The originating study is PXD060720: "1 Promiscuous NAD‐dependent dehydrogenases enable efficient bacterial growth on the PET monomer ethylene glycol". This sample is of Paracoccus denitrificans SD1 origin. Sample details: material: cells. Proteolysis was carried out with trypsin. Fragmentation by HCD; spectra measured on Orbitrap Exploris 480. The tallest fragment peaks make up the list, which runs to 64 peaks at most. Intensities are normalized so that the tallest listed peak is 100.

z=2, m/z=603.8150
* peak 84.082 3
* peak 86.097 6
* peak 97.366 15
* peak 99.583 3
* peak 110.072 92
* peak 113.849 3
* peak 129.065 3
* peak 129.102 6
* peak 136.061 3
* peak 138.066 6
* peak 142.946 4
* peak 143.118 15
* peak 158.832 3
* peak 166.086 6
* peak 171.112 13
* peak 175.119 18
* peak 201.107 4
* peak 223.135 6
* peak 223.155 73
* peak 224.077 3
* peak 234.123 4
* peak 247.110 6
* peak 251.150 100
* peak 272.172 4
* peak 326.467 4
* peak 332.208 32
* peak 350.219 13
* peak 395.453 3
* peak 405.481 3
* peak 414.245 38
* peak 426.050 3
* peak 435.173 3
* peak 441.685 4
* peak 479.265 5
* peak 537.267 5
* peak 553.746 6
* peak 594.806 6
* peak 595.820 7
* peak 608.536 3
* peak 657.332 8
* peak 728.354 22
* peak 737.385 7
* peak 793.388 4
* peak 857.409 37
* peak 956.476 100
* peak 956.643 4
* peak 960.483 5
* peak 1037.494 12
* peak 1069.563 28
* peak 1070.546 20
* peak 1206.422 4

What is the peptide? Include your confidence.
  HLVEAGADAAPR (prob. 99%)

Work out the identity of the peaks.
{"immonium L/I": 86.097, "immonium H": 110.072, "internal AG": 129.065, "y1": 175.119, "a2": 223.155, "b2": 251.150, "y2": 272.172, "b3-H2O": 332.208, "b3": 350.219, "y4": 414.245, "b4": 479.265, "prec-H2O^2": 594.806, "y7": 657.332, "b8": 793.388, "y9": 857.409, "y10": 956.476, "y11": 1069.563}

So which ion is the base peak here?
The peak at m/z 251.150 is assigned to b2, which represents the first 2 residues (HL), charge 1+.

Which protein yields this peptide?
Transcriptional regulator, LysR family (Pden_2859, A1B5Z9), residues 202 to 213.

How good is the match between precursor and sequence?
Error +0.1 ppm vs. calculated m/z 603.8149.

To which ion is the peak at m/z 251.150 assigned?
The m/z 251.150 peak is b2, meaning the first 2 residues (HL), charge 1+.